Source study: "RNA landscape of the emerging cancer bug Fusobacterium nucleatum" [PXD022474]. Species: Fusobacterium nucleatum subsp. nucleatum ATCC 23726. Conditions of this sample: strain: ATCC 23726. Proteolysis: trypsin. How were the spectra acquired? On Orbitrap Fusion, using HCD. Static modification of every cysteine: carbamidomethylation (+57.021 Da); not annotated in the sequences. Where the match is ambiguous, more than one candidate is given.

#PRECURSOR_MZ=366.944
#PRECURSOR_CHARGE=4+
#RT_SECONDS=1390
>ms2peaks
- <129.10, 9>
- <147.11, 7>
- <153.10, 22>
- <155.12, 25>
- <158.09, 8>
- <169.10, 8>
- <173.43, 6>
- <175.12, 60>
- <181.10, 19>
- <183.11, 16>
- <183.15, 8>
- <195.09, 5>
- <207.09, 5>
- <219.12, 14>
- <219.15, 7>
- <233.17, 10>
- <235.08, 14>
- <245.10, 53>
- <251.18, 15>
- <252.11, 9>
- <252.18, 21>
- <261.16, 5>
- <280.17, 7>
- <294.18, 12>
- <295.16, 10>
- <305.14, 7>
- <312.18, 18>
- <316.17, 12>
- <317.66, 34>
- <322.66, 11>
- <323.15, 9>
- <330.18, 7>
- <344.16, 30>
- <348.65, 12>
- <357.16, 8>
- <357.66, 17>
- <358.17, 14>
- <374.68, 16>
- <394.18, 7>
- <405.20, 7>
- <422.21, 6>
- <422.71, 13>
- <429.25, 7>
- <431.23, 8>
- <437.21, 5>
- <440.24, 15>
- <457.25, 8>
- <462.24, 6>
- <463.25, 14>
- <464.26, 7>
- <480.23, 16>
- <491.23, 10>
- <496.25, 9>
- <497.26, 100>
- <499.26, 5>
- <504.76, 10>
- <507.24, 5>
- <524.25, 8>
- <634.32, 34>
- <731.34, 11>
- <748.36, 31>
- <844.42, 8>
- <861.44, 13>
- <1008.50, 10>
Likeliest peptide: IPM[Oxidation]VFLNHGQHR
Confidence in the match: 99%
Other contenders: none found
Explained intensity: 63%
Bonds covered: 8 of 11
From protein: 2-hydroxyglutaryl-CoA dehydratase D-component (hgdB, D5RC19)
Peak annotations: y1-NH3 (158.09); y1 (175.12); a2 (183.15); int HG (195.09); int FL-CO (233.17); int PM[Oxidation] (245.10); int NH (252.11); int FL (261.16); b3-CH4SO (294.18); y2-NH3 (295.16); y2 (312.18); y5^2 (317.66); int HGQ (323.15); int PM[Oxidation]V (344.16); y6^2 (374.68); int LNHG (422.21); y7-NH3^2 (422.71); a4 (429.25); y7^2 (431.23); y3 (440.24); b4 (457.25); y4-NH3 (480.23); int PM[Oxidation]VF (491.23); y8-NH3^2 (496.25); y4 (497.26); y8^2 (504.76); y5 (634.32); y6-NH3 (731.34); y6 (748.36); y7-NH3 (844.42); y7 (861.44); y8 (1008.50)